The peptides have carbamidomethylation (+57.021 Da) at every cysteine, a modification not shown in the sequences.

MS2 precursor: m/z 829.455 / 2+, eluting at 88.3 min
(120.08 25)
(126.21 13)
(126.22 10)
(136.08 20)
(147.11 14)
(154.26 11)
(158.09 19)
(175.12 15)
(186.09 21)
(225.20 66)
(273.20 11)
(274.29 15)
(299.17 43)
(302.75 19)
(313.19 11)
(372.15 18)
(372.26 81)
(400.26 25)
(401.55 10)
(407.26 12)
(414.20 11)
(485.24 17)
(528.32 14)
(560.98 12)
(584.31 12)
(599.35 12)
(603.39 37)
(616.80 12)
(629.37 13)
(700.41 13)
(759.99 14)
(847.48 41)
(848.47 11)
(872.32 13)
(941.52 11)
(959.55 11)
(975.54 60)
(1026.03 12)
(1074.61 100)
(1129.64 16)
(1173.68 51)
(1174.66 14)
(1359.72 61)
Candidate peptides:
- NAIDAVVQFAINNLR	99%
PTMs: none
Monoisotopic mass: 1656.8948 Da
Bond coverage: 10 of 14
Neutral mass: 1656.895 Da
Order not fixed by the main ion series: N1-A2, I11-L14
Identified fragments: 175.12: y1, 629.37: y5, 700.41: y6, 847.48: y7, 975.54: y8, 1074.61: y9, 1173.68: y10, 1359.72: y12, 186.09: b2, 299.17: b3, 414.20: b4, 485.24: b5, 584.31: b6, 158.09: a2, 120.08: F immonium

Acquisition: Species sampled: Drosophila melanogaster. Experimental condition: material: flight muscle. The protease here was trypsin. The mass spectrometer used was Q Exactive HF, with HCD as the fragmentation method.